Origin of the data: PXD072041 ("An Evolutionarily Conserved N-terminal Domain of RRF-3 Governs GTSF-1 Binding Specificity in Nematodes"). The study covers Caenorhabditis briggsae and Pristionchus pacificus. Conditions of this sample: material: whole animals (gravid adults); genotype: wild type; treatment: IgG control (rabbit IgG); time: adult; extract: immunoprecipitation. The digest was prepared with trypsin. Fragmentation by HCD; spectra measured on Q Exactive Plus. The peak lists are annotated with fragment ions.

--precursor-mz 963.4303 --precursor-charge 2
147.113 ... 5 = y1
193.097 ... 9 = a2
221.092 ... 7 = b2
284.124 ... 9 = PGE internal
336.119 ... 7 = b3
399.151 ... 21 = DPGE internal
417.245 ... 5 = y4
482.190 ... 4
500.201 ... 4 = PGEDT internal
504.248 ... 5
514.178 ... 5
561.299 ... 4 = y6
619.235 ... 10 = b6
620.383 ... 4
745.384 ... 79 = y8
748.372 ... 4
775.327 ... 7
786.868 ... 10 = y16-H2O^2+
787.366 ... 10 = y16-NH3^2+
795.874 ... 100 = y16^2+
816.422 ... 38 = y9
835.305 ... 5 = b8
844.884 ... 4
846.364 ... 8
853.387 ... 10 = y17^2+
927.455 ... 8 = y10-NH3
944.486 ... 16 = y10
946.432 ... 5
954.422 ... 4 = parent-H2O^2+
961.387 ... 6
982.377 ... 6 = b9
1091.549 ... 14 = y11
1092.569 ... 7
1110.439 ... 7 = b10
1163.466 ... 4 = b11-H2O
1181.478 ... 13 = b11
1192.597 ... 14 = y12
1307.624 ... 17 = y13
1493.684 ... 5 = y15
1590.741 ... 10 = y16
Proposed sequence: GYDPGEDTFQAPSGSGNVK
Confidence in the match: very high
Theoretical neutral mass: 1924.8439 Da | Cleavages seen: 12 of 18 | Protein match: Aconitate hydratase, mitochondrial (WBGene00097679, A0A454XLQ6) | Observed mass: 1924.846 Da | Residues the ladder does not order: G1-Y2, G5-E6, P12-S13, G14-S15, G16-V18